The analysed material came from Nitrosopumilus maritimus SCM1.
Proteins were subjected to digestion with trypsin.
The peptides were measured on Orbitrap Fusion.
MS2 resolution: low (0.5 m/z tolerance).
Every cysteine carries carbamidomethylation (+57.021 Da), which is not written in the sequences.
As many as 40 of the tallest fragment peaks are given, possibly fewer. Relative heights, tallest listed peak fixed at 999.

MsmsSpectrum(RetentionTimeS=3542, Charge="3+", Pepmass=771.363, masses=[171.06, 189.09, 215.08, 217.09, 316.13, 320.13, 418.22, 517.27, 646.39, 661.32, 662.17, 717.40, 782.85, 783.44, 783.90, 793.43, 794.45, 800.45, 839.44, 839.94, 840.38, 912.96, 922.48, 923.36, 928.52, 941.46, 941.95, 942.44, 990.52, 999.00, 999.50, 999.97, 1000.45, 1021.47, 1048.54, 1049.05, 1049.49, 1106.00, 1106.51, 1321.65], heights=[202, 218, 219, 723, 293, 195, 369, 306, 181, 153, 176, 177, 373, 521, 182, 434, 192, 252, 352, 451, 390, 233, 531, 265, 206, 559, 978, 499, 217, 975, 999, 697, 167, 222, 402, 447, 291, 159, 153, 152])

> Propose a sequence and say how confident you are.
TDVDGFINEGDKVEFEVGEGR (very strong)

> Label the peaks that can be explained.
y4 (418.22) | y5 (517.27) | y7 (793.43) | y8 (922.48) | y9 (1021.47) | y12 (1321.65) | y12(2+) (661.32) | y14(2+) (782.85) | y15(2+) (839.44) | y16(2+) (912.96) | y17(2+) (941.95) | y18(2+) (999.00) | y20(2+) (1106.00) | b2 (217.09) | b3 (316.13) | y2-NH3 (215.08) | a2 (189.09) | y6 or b12(2+) (646.39) | y19(2+) or b10 (1048.54) | y7+i (794.45) | y8+i (923.36)

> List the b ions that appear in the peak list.
b2 and b3.

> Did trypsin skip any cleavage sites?
Missed cleavages: 1; C-terminal to K12.